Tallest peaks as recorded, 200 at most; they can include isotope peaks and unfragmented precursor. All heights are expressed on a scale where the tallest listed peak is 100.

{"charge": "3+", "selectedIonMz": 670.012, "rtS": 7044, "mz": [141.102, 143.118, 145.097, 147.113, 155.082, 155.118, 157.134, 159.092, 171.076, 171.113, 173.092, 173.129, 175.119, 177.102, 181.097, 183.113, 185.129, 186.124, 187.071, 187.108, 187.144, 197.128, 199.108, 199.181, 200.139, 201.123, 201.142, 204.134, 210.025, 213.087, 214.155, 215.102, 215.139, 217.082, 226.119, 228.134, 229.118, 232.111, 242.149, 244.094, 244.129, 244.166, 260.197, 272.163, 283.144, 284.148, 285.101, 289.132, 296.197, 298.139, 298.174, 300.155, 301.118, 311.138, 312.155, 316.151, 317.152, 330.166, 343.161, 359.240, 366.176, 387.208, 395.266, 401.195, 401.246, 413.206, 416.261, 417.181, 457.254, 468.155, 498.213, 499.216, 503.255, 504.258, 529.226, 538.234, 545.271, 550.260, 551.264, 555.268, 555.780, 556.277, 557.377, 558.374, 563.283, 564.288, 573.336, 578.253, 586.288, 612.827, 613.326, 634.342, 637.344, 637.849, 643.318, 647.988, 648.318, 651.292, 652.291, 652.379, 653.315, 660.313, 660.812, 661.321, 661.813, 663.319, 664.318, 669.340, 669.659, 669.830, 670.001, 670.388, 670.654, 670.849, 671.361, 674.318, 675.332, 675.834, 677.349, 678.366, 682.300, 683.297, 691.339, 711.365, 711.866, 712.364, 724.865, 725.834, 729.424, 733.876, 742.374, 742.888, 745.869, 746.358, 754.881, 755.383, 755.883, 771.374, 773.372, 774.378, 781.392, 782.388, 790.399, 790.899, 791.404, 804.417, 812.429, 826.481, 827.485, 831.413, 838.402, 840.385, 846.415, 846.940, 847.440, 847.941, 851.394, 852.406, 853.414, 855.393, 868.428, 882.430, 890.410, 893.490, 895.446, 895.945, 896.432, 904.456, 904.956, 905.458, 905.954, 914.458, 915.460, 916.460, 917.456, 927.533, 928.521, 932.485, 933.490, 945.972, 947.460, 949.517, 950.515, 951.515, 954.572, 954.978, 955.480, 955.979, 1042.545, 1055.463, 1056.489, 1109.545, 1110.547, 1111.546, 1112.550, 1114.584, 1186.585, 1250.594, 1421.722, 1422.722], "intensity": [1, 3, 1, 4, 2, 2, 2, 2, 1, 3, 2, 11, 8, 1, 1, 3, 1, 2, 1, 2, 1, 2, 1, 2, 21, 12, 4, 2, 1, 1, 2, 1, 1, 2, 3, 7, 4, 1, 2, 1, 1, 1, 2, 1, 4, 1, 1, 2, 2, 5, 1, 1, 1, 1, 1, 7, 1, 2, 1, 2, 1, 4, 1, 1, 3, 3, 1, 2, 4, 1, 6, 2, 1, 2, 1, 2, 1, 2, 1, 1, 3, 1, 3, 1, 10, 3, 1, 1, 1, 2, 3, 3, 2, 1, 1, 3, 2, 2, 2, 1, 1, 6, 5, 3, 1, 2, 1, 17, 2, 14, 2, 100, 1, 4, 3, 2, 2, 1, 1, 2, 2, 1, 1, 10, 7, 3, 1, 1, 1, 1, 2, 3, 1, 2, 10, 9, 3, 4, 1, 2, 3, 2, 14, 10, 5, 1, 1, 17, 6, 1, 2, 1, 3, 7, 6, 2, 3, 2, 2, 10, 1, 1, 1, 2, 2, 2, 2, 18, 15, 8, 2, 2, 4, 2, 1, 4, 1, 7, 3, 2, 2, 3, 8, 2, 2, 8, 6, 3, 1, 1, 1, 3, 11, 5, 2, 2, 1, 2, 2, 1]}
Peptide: not identified
Measured neutral mass: 2007.014 Da

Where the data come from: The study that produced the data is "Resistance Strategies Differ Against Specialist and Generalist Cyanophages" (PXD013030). Conditions of this sample: organism: Synechococcus; treatment: cyanophage infection. The enzyme used for digestion was trypsin. Note that the data were acquired on Q Exactive with HCD fragmentation.